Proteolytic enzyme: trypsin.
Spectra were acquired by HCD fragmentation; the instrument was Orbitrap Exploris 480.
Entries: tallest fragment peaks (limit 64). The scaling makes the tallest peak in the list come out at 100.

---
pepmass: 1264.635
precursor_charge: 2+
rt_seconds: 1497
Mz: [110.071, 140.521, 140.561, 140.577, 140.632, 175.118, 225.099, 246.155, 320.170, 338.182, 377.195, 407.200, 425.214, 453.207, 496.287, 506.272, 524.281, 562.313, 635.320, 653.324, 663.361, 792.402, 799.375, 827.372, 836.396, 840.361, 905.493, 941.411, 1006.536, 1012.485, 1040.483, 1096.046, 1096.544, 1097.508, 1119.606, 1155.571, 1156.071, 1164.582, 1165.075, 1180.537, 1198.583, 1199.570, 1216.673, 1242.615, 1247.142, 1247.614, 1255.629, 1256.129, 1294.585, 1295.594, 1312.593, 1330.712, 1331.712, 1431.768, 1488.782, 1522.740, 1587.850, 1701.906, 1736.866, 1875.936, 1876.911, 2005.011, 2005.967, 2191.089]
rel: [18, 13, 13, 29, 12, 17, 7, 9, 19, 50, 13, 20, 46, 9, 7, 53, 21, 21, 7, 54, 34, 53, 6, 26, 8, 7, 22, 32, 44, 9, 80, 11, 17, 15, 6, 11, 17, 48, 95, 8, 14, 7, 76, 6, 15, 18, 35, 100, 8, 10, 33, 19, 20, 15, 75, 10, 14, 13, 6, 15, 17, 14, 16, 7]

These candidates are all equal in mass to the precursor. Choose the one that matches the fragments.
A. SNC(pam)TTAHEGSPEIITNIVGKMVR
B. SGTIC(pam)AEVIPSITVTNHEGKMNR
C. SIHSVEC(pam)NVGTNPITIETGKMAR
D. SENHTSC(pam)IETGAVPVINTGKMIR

C, i.e. SIHSVEC(pam)NVGTNPITIETGKMAR. In terms of matched b and y ions, the counts are 1 for A, 2 for B, 31 for C and 1 for D.

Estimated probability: 0.90
Fragment annotation: imm H (110.07); y1 (175.12); int(HS) (225.10); y2 (246.16); b3-18 (320.17); b3 (338.18); y3 (377.20); b4-18 (407.20); b4 (425.21); int(HSVE) (453.21); a5 (496.29); b5-18 (506.27); b5 (524.28); y5 (562.31); b6-18 (635.32); b6 (653.32); y6 (663.36); y7 (792.40); a7 (799.38); b7 (827.37); y8 (905.49); b8 (941.41); y9 (1006.54); b19(2+) (1012.49); b9 (1040.48); y20(2+) (1096.05); y20(2+) 13C (1096.54); b10 (1097.51); y10 (1119.61); y21-18(2+) (1155.57); y21-17(2+) (1156.07); y21(2+) (1164.58); y21(2+) 13C (1165.08); b11-18 (1180.54); y11 (1216.67); p-18(2+) (1255.63); p-17(2+) (1256.13); b12-18 (1294.59); b12-18 13C (1295.59); b12 (1312.59); y12 (1330.71); y12 13C (1331.71); y13 (1431.77); y14 (1488.78); b14 (1522.74); y15 (1587.85); y16 (1701.91); b16 (1736.87); y17 (1875.94); b19-18 (2005.97); y20 (2191.09)